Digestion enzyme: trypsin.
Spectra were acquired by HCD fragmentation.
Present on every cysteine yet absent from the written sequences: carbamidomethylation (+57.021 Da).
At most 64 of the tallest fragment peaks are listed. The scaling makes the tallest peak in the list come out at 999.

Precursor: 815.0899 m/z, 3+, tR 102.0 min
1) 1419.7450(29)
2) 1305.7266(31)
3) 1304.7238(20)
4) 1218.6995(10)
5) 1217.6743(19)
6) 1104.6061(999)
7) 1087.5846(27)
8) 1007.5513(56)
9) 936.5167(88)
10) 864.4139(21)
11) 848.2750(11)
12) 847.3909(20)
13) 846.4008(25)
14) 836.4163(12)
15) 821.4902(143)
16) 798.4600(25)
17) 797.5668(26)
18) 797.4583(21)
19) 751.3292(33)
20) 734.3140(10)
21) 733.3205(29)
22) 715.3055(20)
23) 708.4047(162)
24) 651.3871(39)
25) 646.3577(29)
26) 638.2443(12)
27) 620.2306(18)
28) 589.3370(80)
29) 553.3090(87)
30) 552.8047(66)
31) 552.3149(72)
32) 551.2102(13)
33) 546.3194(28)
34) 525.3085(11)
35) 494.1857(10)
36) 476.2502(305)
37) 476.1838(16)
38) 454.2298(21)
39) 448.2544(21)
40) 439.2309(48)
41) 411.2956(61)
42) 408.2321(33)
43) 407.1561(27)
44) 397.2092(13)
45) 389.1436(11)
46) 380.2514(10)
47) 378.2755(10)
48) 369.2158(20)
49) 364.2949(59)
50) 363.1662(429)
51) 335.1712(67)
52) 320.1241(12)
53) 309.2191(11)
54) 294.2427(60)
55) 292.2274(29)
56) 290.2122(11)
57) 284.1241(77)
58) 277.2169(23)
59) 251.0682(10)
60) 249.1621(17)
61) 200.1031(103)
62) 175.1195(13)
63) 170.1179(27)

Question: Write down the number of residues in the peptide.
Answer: It contains 23 residues.

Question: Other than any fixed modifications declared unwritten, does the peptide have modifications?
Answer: Yes, this peptide carries carbamylation on the N-terminus.

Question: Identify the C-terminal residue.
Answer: Arginine, R.

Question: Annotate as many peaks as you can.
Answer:
ion	m/z
y1 +R	175.1195
y3 +YT	439.2309
y4 +I	552.3149
y5 +V	651.3871
y6 +G	708.4047
y7 +L	821.4902
y8 +D	936.5167
y9 +A	1007.5513
y10 +P	1104.6061
y10^2	552.8047
y12 +SI	1304.7238
y13 +D	1419.7450
b2 +(+43.01)-GV	200.1031
b3 +Y	363.1662
b4 +I	476.2502
b5 +I	589.3370
b6 +G	646.3577
y10-17	1087.5846
a3	335.1712
a4	448.2544
internal PAD	284.1241
internal GFD	320.1241
internal SIPA	369.2158
internal IPAD	397.2092
internal SGFD	407.1561
internal PADLG	454.2298
y10^2 iso1	553.3090
y12 iso1	1305.7266

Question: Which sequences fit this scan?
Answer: (+43.01)-GVYIIGSSGFDSIPADLGVIYTR (0.99)